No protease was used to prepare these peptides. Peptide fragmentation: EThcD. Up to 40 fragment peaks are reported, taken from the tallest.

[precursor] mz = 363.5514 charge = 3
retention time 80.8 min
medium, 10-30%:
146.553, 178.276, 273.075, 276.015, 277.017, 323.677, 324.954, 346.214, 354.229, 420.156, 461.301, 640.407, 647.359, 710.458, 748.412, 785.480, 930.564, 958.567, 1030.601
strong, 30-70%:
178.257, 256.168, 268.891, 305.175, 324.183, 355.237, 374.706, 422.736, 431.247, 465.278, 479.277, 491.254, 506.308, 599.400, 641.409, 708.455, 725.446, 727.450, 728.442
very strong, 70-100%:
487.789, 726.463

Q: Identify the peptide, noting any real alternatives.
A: MRWRTILL 0.99

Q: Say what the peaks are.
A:
  305.175 c2+
  324.183 c4++
  374.706 c5++
  422.736 b6++
  431.247 c6++
  479.277 b7++
  487.789 c7++
  491.254 c3+
  599.400 z5+
  647.359 c4+
  785.480 z6+

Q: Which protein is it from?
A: Nucleobindin-2 (NUCB2, P80303), residues 1 to 8.

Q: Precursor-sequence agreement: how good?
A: Calculated m/z 363.5514 implies an error of -0.1 ppm.